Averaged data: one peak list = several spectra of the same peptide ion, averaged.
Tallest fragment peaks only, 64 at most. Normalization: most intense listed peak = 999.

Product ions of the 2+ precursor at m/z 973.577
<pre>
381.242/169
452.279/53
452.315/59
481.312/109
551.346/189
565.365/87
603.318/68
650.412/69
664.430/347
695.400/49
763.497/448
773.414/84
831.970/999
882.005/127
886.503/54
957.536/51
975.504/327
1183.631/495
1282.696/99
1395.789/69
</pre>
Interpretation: LAVPGILVPEALGLGNWVK
Probability correct: 0.99
Competing matches: none close
Mods: none
Calculated mass: 1945.1401 Da
Explained intensity: 78%
Stretches of unproven order: L1-V3, G5-I6, P9-E10, G13-L14, G15-K19
Marked peaks:
b4: 381.242
b6: 551.346
y5: 603.318
b7: 664.430
b8: 763.497
y7: 773.414
y16 2+: 831.970
y8: 886.503
y9: 957.536
y11: 1183.631
y12: 1282.696
y13: 1395.789

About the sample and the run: Organism(s): Zea mays. Tandem mass spectra were obtained by CID.